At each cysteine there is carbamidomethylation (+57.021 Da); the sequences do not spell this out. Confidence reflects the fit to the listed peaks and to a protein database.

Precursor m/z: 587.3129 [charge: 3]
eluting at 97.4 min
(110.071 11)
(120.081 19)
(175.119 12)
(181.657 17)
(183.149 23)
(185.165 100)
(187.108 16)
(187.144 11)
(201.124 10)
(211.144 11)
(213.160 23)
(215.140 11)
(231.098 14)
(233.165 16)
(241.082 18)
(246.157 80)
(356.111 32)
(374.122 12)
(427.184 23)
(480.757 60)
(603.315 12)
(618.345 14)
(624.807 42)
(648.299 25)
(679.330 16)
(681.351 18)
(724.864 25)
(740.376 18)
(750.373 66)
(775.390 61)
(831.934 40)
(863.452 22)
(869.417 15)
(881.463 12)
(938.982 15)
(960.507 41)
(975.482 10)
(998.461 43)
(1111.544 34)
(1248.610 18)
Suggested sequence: FLPDKAIDLVDEAASR (tentative, 60%) / none of these (tentative, 40%)
Assignments: 120.081 imm. F; 175.119 y1; 233.165 a2; 648.299 y6; 975.482 y9

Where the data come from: Derived from Mycobacterium tuberculosis H37Rv. Digestion was done with trypsin. Acquisition instrument: Orbitrap Eclipse.